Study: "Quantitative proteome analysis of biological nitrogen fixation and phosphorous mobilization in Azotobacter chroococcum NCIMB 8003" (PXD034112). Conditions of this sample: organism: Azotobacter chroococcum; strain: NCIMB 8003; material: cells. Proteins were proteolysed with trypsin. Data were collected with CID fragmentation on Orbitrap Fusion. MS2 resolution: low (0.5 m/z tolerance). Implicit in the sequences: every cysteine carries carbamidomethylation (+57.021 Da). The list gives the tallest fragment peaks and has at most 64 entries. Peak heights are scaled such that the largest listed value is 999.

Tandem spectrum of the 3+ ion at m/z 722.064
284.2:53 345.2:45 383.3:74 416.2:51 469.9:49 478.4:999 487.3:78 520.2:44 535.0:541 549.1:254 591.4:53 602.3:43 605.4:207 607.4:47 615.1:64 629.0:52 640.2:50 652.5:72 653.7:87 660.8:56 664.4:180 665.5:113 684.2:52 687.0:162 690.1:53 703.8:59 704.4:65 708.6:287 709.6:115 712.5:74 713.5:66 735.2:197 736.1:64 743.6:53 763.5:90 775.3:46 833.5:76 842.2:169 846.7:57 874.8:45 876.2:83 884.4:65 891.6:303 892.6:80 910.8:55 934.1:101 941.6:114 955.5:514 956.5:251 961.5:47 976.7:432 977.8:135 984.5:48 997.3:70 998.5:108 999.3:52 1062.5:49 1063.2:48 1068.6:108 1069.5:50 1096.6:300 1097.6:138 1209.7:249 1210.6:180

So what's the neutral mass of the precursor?
The neutral mass is 2163.170 Da, from (m/z − 1.00728) × 3.

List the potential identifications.
VLAVVEQHGYLPDQQAAGLR
Chance of being right: 99%
Alternatives: n/a

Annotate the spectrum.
{"284.2": "b3", "345.2": "y3", "383.3": "b4", "416.2": "y4", "478.4": "y9²⁺", "487.3": "y5", "535.0": "y10²⁺", "549.1": "b10²⁺", "605.4": "b11²⁺", "653.7": "b12²⁺", "743.6": "y7", "775.3": "b14²⁺", "842.2": "y15²⁺", "891.6": "y16²⁺", "955.5": "y9", "956.5": "y9 M+1", "976.7": "y18²⁺", "1068.6": "y10", "1069.5": "y10 M+1", "1096.6": "b10", "1097.6": "b10 M+1", "1209.7": "b11", "1210.6": "b11 M+1"}

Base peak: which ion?
The annotation at m/z 478.4 is y9²⁺, which stands for the last 9 residues (PDQQAAGLR), charge 2+.